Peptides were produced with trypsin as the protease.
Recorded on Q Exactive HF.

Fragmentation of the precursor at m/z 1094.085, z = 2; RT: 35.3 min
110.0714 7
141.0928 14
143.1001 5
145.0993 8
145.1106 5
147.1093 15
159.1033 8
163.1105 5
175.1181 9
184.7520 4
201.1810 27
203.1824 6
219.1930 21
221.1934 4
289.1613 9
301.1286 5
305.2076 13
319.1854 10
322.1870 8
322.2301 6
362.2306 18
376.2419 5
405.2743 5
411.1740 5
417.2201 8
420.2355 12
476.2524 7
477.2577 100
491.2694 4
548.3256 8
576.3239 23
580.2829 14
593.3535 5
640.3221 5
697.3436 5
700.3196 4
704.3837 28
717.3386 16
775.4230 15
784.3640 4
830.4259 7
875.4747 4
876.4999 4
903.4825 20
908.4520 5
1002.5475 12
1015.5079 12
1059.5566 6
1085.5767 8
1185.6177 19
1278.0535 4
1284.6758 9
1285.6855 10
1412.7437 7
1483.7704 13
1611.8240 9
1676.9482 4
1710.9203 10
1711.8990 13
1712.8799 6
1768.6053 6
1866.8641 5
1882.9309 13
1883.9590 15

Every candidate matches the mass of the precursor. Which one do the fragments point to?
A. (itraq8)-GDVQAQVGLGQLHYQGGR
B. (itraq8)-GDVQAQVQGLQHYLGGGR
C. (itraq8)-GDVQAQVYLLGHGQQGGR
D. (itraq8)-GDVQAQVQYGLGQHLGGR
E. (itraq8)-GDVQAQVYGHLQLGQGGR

A, namely (itraq8)-GDVQAQVGLGQLHYQGGR.

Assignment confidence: 0.99
Fragment ions:
- H immonium, 110.0714
- y1, 175.1181
- y3, 289.1613
- internal HY, 301.1286
- b1, 362.2306
- y4, 417.2201
- b2, 477.2577
- a3, 548.3256
- b3, 576.3239
- y5, 580.2829
- y6-NH3, 700.3196
- b4, 704.3837
- y6, 717.3386
- b5, 775.4230
- y7, 830.4259
- b6, 903.4825
- b7, 1002.5475
- y9, 1015.5079
- b8, 1059.5566
- prec-NH3++, 1085.5767
- y11, 1185.6177
- y12, 1284.6758
- y12 isotope, 1285.6855
- y13, 1412.7437
- y14, 1483.7704
- y15, 1611.8240
- y16, 1710.9203